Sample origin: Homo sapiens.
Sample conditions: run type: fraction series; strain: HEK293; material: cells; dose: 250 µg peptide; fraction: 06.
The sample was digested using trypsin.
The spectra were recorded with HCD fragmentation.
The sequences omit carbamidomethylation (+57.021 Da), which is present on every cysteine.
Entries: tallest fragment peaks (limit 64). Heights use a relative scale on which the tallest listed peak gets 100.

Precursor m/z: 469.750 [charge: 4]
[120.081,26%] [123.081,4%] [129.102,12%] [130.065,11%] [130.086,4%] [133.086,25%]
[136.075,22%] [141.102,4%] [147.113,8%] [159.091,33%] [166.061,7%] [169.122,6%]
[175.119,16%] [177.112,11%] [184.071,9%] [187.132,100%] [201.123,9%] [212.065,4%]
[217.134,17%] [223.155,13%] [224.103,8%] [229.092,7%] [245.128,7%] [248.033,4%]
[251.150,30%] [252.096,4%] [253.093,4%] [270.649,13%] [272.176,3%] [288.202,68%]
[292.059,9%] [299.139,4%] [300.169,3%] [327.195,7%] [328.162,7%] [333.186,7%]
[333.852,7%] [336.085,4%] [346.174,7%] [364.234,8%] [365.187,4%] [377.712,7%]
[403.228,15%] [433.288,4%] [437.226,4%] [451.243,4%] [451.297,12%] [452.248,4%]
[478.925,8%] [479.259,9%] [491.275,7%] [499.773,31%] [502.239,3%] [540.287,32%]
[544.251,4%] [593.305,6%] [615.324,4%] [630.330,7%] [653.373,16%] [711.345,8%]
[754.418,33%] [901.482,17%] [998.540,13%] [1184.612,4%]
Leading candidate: NNVLHLWPFTIHDLR at M+1 (prob. 0.45) or NN[Deamidated]VLHLWPFTIHDLR (prob. 0.25) or N[Deamidated]NVLHLWPFTIHDLR (prob. 0.20)
Fragment assignments for the first candidate:
- 175.119: y(1)
- 288.202: y(2)
- 403.228: y(3)
- 540.287: y(4)
- 270.649: y(4)++
- 653.373: y(5)
- 327.195: y(5)++
- 754.418: y(6)
- 377.712: y(6)++
- 901.482: y(7)
- 451.243: y(7)++
- 998.540: y(8)
- 499.773: y(8)++
- 1184.612: y(9)
- 478.925: y(11)+++
- 229.092: b(2)
- 328.162: b(3)
- 212.065: b(2)-NH3
- 479.259: b(8)-NH3++
- 300.169: a(3)
- 217.134: int PF-CO
- 223.155: int LH-CO
- 245.128: int PF
- 251.150: int LH
- 253.093: int HD
- 346.174: int PFT
- 364.234: int LHL
- 437.226: int HLW
- 711.345: int PFTIHD
- 120.081: imm(F)
- 159.091: imm(W)